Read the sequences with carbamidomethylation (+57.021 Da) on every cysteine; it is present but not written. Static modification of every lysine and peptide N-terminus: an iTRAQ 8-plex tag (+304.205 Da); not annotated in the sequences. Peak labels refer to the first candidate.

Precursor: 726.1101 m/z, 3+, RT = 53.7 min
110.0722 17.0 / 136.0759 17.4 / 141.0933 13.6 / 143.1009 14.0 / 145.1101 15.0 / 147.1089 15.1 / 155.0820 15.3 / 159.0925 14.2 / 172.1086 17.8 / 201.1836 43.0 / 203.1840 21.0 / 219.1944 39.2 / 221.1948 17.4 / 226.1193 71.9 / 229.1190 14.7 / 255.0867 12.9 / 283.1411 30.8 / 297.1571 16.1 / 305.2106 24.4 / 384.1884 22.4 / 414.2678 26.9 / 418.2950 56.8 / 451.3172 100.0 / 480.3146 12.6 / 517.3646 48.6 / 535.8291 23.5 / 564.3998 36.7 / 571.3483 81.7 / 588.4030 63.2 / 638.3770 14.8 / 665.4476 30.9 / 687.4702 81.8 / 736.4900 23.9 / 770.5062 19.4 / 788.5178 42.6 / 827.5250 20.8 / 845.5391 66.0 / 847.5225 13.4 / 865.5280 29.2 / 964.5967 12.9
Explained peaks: 155.0820 (int. GP), 226.1193 (int. PQ), 229.1190 (int. VE), 283.1411 (int. GPQ), 297.1571 (int. PQA), 305.2106 (whole tag), 384.1884 (int. TGPQ), 418.2950 (b(1)), 451.3172 (y(1)), 517.3646 (b(2)), 564.3998 (y(2)), 588.4030 (b(3)), 665.4476 (y(3)), 687.4702 (b(4)), 736.4900 (y(4)), 770.5062 (b(5)-H2O), 788.5178 (b(5)), 827.5250 (b(6)-H2O), 845.5391 (b(6)), 847.5225 (y(5)-H2O), 865.5280 (y(5)), 964.5967 (y(6))
Interpretation: IVAVTGPQAAVEATLK [99%]
PTMs: only the fixed ones; Precursor error: -0.2 ppm; Share of listed intensity explained: 67%; Bond coverage: 12 of 15; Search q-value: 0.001; From protein: Alanine--tRNA ligase (PCOR1329_LOCUS26152, A0ABN9S382); Location: 787-802

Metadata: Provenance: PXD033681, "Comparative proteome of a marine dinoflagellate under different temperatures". Taxon: Prorocentrum donghaiense. Sample conditions: material: cells; medium: K medium in filtered seawater (30 psu); itraq mix: 19, 22, 25 and 28 °C, two biological replicates each. The proteins were cleaved with trypsin. Acquisition details: instrument Q Exactive, fragmentation HCD.